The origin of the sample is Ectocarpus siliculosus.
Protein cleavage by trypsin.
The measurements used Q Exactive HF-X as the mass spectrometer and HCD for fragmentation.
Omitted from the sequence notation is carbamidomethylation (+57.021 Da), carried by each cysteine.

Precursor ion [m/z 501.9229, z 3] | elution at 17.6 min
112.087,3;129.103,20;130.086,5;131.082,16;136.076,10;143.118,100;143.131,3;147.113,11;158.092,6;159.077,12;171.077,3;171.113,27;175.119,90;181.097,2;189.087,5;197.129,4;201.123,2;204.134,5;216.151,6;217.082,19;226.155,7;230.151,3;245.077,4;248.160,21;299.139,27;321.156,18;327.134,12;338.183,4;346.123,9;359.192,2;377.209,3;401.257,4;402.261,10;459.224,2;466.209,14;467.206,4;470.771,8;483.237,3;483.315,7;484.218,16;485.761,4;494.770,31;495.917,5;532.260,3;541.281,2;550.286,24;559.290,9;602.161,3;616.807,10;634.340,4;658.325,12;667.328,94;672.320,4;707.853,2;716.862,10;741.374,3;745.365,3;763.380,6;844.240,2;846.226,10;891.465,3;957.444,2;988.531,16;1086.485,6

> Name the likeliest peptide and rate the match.
AVTDEPKEKEETK
Match confidence: confident

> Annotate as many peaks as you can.
129.103 -> y1-H2O; 130.086 -> y1-NH3; 143.118 -> a2; 147.113 -> y1; 171.113 -> b2; 189.087 -> int(TD-CO); 201.123 -> int(VT); 217.082 -> int(TD); 226.155 -> int(PK); 230.151 -> y2-H2O; 245.077 -> int(DE); 248.160 -> y2; 346.123 -> int(TDE); 359.192 -> y3-H2O; 485.761 -> y8-H2O++; 494.770 -> y8++; 495.917 -> parent-H2O+++; 550.286 -> y9-H2O++; 559.290 -> y9++; 616.807 -> y10++; 634.340 -> y5; 658.325 -> y11-H2O++; 667.328 -> y11++; 707.853 -> y12-H2O++; 716.862 -> y12++; 741.374 -> b7; 763.380 -> y6; 988.531 -> y8